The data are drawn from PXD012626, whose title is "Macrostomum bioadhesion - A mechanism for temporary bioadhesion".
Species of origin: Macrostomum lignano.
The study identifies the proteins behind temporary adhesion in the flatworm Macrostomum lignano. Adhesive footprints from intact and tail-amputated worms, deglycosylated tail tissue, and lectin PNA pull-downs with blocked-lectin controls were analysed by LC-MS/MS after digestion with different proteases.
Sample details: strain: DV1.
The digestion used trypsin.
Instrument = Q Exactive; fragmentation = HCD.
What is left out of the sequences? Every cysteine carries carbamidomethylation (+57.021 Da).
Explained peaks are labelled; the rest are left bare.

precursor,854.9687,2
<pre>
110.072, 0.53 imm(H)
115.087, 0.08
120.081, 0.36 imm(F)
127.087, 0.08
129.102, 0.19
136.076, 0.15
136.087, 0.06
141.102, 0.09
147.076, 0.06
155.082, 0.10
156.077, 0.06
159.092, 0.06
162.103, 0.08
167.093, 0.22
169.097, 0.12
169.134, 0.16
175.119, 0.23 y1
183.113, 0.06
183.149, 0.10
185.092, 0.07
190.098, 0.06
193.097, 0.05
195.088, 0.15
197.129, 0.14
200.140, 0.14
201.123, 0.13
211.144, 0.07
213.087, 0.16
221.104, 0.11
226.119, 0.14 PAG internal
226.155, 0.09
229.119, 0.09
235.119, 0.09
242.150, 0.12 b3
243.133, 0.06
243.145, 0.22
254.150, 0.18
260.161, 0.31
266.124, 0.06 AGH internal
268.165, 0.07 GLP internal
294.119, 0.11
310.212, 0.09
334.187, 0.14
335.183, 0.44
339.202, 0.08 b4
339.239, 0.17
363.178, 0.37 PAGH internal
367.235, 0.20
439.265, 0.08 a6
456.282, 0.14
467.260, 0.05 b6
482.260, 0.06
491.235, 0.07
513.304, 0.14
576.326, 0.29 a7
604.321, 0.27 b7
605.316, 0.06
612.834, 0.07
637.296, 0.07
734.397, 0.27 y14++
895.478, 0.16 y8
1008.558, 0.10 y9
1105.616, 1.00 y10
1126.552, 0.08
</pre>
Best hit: AGLPAGHPLGAANLFFR (0.90)
Modified residues: none | Molecular formula: C80H121N23O19 | Precursor mass error: +1.1 ppm | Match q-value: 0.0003 | Observed mass: 1707.923 Da